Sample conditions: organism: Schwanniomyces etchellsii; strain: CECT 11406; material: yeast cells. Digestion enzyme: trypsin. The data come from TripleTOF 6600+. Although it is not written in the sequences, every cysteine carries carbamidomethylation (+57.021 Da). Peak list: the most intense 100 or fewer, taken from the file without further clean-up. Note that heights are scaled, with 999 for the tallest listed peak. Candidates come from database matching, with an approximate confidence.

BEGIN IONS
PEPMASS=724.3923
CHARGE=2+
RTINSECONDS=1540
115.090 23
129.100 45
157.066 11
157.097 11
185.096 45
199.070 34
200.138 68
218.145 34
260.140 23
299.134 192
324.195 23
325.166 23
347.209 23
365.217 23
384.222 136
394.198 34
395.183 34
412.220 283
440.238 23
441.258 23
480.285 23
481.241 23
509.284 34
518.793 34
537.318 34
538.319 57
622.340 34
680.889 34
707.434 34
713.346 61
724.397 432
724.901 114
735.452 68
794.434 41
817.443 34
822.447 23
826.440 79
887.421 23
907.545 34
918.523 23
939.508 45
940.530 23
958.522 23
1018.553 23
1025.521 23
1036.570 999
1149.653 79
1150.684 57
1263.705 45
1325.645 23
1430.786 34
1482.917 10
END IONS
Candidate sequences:
- SPNLPLISSSSFAK | 99%
Mods: none; Elemental formula: C65H106N16O21; Matched intensity: 74%; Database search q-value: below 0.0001; Neutral mass: 1446.770 Da
Assignments:
- y10, 1036.570
- parent++, 724.397
- b4, 412.220
- b3, 299.134
- a4, 384.222
- parent++ M+1, 724.901
- y8, 826.440
- y11, 1149.653
- y2-H2O, 200.138
- b7, 735.452
- y7, 713.346
- y9, 939.508
- y12, 1263.705
- y10++, 518.793
- y13++, 680.889
- y3-H2O, 347.209
- y3, 365.217
- y10-H2O, 1018.553
- a2, 157.097